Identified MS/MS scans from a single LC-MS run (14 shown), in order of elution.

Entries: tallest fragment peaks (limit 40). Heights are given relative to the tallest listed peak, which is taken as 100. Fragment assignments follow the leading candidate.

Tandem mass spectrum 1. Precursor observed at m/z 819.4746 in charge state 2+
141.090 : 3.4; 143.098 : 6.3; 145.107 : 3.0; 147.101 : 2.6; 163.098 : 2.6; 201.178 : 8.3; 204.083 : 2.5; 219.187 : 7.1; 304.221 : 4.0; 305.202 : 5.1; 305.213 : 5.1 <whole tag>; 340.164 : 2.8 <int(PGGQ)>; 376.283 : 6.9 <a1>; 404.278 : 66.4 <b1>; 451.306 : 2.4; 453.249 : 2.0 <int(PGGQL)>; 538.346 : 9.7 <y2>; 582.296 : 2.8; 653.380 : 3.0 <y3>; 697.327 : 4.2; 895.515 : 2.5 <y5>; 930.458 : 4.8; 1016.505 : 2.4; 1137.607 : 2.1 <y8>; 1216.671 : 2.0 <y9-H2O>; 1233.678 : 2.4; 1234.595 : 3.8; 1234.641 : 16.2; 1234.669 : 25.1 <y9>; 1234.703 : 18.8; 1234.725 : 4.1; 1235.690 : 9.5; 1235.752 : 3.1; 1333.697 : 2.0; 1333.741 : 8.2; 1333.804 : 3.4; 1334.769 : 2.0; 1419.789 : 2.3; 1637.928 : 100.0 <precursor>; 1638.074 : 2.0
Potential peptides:
#1 [iTRAQ8plex]-VPGGQLEDSK[iTRAQ8plex], secure
Chemical formula: C57[13C]14H120N18[15N]2O23
Bond coverage: 5 of 9
Order not shown by the fragments: G3-Q5, L6-E7, S9-K10

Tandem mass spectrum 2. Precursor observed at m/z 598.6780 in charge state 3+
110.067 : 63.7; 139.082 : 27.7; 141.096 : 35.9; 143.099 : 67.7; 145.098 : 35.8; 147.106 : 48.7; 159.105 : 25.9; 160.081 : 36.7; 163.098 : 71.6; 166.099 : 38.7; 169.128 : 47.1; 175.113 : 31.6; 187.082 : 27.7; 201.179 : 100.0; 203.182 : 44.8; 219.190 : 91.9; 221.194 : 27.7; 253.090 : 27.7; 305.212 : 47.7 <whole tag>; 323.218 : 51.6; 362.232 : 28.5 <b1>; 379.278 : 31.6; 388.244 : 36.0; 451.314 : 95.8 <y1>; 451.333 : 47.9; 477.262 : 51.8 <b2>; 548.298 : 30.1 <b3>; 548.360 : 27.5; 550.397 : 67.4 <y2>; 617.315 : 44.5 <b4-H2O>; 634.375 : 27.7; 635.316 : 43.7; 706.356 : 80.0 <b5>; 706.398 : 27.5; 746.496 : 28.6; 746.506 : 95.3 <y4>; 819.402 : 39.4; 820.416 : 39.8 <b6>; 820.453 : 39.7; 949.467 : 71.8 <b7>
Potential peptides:
#1 [iTRAQ8plex]-GDASANEVPVVK[iTRAQ8plex], secure
Chemical formula: C64[13C]14H132N20[15N]2O25
Bond coverage: 9 of 11
Order not shown by the fragments: S4-A5, P9-V10

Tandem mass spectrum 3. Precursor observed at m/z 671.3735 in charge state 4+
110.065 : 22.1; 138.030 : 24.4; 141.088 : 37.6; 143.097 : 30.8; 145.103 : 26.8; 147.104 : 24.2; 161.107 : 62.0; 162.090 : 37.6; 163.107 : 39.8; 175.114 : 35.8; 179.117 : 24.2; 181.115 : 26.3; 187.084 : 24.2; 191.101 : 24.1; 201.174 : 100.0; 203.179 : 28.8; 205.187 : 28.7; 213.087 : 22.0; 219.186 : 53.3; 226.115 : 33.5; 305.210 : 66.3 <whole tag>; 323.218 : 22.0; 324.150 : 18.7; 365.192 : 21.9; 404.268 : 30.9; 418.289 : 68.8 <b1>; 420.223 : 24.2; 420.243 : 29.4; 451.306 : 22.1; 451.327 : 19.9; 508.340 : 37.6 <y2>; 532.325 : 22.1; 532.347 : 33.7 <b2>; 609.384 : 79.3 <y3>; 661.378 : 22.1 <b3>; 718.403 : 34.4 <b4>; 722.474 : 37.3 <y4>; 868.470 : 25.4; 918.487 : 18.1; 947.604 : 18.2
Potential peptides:
#1 [iTRAQ8plex]-INEGPDEEDK[iTRAQ8plex]PQITGK[iTRAQ8plex], probable
Chemical formula: C95[13C]21H192N29[15N]3O39
Bond coverage: 7 of 15
Order not shown by the fragments: P5-Q12, G15-K16

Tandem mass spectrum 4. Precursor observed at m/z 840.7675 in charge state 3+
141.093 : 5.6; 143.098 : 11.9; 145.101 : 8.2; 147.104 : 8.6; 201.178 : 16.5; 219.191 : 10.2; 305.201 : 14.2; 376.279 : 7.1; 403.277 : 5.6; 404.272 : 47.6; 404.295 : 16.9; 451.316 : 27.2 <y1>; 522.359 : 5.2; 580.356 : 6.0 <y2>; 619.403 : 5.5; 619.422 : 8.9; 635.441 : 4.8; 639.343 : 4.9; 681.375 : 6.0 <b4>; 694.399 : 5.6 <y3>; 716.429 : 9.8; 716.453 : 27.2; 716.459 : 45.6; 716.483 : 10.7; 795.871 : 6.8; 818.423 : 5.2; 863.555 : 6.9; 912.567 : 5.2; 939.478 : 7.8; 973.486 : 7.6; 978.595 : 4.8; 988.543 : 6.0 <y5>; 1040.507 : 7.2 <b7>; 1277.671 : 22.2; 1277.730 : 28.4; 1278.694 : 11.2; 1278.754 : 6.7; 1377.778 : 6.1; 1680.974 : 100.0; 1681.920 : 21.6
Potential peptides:
#1 [iTRAQ8plex]-STTSEETSSGSSSFFNEK[iTRAQ8plex], probable
Chemical formula: C92[13C]14H166N26[15N]2O42
Bond coverage: 6 of 17
Order not shown by the fragments: S1-S4, E5-T7, S8-S13

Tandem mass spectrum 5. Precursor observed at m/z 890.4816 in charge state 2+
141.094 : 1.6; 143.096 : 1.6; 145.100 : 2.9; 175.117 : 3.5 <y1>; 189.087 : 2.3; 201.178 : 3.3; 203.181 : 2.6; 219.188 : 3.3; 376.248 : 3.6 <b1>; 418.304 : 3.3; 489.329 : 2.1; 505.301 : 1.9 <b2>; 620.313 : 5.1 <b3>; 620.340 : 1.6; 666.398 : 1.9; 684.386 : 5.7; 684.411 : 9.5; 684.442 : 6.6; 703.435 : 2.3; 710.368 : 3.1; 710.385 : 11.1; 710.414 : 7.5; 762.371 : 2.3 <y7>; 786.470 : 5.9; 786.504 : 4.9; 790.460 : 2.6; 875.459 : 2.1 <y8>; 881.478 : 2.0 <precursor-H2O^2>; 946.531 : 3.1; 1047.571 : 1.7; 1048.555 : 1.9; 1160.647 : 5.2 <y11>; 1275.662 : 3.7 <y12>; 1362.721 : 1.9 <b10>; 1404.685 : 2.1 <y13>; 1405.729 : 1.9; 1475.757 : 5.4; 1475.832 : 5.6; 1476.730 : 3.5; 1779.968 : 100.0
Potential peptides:
#1 [iTRAQ8plex]-AEDITAINTESGVR, probable
Chemical formula: C67[13C]7H126N21[15N]O28
Bond coverage: 7 of 13
Order not shown by the fragments: I4-A6, N8-E10, S11-V13

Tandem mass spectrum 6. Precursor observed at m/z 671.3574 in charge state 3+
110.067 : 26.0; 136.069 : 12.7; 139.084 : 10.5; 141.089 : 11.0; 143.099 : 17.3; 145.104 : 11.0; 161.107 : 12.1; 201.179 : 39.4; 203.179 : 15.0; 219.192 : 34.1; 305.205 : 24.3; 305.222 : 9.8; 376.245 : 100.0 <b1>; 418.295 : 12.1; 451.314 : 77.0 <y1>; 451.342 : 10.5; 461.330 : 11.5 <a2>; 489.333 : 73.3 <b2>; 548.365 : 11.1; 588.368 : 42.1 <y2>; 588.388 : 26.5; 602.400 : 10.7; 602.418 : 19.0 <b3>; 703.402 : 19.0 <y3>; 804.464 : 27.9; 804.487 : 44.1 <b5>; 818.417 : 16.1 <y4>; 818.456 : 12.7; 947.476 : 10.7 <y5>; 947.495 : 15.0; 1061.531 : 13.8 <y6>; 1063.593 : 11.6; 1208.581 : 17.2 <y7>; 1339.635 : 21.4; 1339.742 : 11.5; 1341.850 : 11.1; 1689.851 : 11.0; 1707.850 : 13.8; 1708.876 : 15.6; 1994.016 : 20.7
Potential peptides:
#1 [iTRAQ8plex]-AIISDFNEDDHK[iTRAQ8plex], secure
Chemical formula: C74[13C]14H138N22[15N]2O29
Bond coverage: 10 of 11
Order not shown by the fragments: S4-D5

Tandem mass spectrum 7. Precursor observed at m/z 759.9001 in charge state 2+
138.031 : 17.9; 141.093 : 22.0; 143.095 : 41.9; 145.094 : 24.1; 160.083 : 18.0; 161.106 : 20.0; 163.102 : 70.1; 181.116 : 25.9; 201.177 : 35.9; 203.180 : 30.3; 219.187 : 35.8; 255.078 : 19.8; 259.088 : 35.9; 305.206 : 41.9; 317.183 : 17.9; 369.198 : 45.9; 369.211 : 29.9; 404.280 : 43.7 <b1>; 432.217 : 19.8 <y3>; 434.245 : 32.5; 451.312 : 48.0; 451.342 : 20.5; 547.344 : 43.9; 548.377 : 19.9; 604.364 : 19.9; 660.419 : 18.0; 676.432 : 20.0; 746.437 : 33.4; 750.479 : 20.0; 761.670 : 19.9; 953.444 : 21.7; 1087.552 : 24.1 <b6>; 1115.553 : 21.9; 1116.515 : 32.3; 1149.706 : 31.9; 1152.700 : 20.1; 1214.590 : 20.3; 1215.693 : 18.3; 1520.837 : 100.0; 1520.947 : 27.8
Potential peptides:
#1 [iTRAQ8plex]-VYYELDEQR, probable
Chemical formula: C61[13C]7H103N16[15N]O22
Bond coverage: 2 of 8
Order not shown by the fragments: Y2-D6, E7-R9

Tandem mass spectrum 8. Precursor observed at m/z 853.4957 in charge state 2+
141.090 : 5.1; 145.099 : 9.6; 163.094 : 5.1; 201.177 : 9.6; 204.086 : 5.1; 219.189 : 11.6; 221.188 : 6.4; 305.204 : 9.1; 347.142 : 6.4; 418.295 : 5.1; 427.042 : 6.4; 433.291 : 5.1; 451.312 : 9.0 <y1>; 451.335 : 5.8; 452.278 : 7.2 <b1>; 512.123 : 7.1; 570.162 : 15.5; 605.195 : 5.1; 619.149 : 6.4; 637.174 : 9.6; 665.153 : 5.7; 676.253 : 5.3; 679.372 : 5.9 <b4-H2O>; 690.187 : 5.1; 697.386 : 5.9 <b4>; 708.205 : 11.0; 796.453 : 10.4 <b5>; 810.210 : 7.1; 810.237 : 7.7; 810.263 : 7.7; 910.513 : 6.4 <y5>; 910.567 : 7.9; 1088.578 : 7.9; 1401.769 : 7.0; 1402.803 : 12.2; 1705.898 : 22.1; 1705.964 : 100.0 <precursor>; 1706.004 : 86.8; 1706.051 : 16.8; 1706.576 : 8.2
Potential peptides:
#1 [iTRAQ8plex]-FTGSVPQSFK[iTRAQ8plex], probable
Chemical formula: C65[13C]14H124N18[15N]2O21
Bond coverage: 4 of 9
Order not shown by the fragments: T2-S4, P6-F9

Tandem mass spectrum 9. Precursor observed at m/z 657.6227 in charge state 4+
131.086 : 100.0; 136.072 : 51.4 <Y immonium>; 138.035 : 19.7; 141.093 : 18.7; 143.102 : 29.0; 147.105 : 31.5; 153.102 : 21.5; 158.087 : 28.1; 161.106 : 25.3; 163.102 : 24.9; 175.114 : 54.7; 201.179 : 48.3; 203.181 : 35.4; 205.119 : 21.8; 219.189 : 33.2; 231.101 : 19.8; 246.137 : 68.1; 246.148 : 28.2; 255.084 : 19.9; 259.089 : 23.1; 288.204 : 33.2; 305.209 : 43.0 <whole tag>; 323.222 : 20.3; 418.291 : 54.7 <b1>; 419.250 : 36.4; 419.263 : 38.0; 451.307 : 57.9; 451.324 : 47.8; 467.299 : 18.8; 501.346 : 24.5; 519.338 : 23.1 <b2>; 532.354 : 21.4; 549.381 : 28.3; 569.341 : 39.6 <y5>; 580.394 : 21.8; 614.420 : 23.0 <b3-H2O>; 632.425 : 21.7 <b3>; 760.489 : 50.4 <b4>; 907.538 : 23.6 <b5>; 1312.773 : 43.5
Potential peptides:
#1 [iTRAQ8plex]-LTLQFTEDYPNK[iTRAQ8plex]PPTVR, probable
Chemical formula: C106[13C]14H191N29[15N]2O34
Bond coverage: 6 of 16
Order not shown by the fragments: T6-K12, P13-R17

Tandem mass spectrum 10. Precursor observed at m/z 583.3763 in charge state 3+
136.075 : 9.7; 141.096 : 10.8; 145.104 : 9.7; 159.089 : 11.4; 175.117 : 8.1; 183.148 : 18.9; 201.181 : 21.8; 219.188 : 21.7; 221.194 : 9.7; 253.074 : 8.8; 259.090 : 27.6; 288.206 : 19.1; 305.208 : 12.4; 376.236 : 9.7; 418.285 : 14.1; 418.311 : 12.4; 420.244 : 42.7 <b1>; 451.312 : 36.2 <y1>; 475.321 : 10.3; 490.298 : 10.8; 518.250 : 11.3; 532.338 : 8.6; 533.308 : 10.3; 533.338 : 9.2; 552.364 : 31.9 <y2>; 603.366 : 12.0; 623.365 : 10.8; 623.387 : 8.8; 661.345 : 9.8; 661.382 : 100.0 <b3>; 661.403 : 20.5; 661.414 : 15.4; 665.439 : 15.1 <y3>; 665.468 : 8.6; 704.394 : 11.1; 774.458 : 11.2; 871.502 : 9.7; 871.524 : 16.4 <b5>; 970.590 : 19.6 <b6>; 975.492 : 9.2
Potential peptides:
#1 [iTRAQ8plex]-DIQPIVLLTK[iTRAQ8plex], secure
Chemical formula: C67[13C]14H142N18[15N]2O21
Bond coverage: 7 of 9
Order not shown by the fragments: I2-Q3, P4-I5

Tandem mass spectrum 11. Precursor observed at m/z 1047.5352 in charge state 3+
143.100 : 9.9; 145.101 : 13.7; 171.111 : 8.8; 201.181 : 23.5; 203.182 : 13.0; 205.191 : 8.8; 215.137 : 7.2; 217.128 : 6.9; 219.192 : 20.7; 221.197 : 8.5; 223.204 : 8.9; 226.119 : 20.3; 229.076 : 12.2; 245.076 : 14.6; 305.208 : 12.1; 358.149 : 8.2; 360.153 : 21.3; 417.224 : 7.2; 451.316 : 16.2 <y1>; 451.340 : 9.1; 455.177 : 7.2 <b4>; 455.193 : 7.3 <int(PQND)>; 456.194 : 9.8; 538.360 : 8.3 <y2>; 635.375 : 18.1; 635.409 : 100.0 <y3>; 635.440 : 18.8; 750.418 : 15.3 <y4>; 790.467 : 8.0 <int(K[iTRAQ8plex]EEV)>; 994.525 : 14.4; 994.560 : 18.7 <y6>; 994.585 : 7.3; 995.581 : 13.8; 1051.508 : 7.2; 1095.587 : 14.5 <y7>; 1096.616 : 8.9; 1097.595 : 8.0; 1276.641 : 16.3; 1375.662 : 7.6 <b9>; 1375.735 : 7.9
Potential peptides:
#1 [Acetyl]-ADEPQNDMK[iTRAQ8plex]EEVAEITPFDPSK[iTRAQ8plex], probable
Chemical formula: C122[13C]14H214N32[15N]2O48S
Bond coverage: 8 of 21
Order not shown by the fragments: A1-P4, Q5-K9, E10-I15, P17-F18

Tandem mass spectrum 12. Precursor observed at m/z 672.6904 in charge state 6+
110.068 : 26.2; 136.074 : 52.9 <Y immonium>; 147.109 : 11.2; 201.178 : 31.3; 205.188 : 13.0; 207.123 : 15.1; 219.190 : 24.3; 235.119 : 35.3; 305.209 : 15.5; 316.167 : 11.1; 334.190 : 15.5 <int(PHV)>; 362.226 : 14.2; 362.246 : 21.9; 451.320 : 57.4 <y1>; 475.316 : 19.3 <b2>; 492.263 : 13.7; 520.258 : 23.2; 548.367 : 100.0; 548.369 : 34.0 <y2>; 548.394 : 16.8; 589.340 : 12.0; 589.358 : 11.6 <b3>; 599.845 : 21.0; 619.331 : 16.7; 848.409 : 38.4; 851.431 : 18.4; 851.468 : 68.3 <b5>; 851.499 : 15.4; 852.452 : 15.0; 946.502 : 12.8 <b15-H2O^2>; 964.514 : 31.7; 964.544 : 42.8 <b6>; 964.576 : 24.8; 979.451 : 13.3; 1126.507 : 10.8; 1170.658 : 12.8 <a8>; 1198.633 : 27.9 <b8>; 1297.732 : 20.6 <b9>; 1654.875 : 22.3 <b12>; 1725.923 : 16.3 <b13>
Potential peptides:
#1 [iTRAQ8plex]-GINFDLPHVIEDAPSYPGVEHVGGDMFVSVPK[iTRAQ8plex], probable
Chemical formula: C170[13C]14H280N44[15N]2O53S
Bond coverage: 10 of 31
Order not shown by the fragments: G1-I2, F4-D5, P7-H8, I10-D12, P14-V30

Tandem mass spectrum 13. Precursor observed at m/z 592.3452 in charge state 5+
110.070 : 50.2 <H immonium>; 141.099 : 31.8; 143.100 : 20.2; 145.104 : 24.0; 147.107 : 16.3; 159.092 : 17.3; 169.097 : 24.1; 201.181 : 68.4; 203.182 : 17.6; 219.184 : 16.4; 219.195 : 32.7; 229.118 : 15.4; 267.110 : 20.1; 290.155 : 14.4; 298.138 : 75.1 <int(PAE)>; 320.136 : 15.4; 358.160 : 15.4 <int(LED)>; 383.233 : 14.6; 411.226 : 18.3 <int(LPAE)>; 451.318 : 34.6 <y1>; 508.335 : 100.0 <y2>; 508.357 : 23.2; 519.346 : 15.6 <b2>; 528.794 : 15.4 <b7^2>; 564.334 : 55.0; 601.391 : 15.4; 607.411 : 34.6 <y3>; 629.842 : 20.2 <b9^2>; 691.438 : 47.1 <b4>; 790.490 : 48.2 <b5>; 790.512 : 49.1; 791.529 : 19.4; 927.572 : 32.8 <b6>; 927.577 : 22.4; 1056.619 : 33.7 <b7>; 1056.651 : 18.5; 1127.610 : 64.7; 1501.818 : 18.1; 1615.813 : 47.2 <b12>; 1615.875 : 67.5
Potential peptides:
#1 [iTRAQ8plex]-TLTAVHEAMLEDIVLPAEIVGK[iTRAQ8plex], probable
Chemical formula: C119[13C]14H225N31[15N]2O39S
Bond coverage: 10 of 21
Order not shown by the fragments: T1-L2, T3-A4, A8-M9, L10-D12, I13-I19

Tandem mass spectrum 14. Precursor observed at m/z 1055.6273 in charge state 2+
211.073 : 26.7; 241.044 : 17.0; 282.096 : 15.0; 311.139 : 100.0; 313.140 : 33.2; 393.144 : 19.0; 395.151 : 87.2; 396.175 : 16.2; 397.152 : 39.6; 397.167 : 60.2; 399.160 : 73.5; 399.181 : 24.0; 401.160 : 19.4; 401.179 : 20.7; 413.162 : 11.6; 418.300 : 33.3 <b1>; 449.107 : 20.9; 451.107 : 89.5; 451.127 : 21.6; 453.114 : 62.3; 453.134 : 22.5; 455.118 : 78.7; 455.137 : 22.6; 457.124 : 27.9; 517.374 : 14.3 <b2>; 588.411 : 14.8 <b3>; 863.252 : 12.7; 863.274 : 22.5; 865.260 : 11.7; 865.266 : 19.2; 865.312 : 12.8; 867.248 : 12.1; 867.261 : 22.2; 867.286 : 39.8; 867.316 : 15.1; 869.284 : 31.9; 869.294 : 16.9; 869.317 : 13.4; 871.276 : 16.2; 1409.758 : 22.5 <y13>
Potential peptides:
#1 [iTRAQ8plex]-LVALGGTDAFLLEALFR, probable
Chemical formula: C92[13C]7H160N23[15N]O26
Bond coverage: 4 of 16
Order not shown by the fragments: G5-R17

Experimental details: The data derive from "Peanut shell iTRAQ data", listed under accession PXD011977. Origin (species): Arachis hypogaea. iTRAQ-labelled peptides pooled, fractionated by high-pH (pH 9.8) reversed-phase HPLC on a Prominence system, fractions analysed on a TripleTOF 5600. Conditions of this sample: run type: fraction series; material: shell; extract: high-pH reversed-phase peptide fraction; itraq channels: mixed treatment conditions. Proteins were cut into peptides with trypsin. Measured on TripleTOF 5600.